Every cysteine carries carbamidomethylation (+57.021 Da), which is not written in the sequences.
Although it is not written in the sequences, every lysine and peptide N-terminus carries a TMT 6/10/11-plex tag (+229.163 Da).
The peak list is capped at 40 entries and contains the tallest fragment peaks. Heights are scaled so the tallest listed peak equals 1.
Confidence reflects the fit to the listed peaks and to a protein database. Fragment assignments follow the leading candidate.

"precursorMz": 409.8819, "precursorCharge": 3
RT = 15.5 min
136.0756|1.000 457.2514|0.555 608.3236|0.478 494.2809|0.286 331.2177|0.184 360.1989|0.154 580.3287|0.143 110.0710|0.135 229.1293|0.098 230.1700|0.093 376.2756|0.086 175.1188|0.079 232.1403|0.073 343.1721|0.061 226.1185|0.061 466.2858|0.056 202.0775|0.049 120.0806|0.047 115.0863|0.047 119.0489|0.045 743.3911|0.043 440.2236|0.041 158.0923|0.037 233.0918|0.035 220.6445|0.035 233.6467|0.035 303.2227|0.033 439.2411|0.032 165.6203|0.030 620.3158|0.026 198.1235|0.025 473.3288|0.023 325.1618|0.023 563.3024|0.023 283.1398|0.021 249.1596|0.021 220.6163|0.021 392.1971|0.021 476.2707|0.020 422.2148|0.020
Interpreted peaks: 136.08 Y immonium | 158.09 y1-NH3 | 175.12 y1 | 198.12 internal PQ-CO | 220.62 y4-NH3++ | 226.12 internal PQ | 229.13 y4++ | 230.17 cleaved tag | 232.14 y2 | 283.14 internal PQG | 303.22 a1 | 331.22 b1 | 343.17 y3-NH3 | 360.20 y3 | 439.24 y4-H2O | 440.22 y4-NH3 | 457.25 y4 | 466.29 a2 | 476.27 b2-H2O | 494.28 b2 | 580.33 a3 | 608.32 b3 | 620.32 y5
Assignment: TYNYPQGR (0.99)
Explained intensity: 83%
Bonds covered: 7 of 7
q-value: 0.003
Precursor neutral mass: 1226.624 Da
Residues the ladder does not order: none

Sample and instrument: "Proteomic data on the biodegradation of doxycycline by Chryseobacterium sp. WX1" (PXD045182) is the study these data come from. The sample comes from Chryseobacterium sp. P567. Experimental condition: strain: WX1; material: cells; time: 24 h; medium: doxycycline degradation medium. Proteolytic enzyme: trypsin. Instrument: Orbitrap Exploris 480; fragmentation: HCD.